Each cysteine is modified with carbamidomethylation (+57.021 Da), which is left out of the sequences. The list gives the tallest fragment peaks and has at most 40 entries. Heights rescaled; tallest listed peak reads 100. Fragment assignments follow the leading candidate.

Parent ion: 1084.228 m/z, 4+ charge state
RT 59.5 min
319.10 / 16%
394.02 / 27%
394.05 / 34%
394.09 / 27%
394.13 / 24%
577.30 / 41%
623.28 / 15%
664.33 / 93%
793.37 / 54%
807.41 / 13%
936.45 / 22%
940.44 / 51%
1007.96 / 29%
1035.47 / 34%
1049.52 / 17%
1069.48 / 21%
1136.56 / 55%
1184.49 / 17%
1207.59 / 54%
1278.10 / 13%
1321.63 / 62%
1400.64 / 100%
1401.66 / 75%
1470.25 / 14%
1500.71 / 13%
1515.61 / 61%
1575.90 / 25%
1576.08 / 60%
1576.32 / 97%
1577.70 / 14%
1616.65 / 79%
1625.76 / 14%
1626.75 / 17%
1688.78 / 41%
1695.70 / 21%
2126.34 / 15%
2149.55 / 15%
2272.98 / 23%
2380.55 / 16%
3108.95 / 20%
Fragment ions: nothing assigned
ID: none found
Observed mass: 4332.883 Da

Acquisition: The sample material stems from Schistosoma mansoni. The sample: material: esophageal fragment; time: adult, 45 days after mouse infection. The proteins were cleaved with trypsin.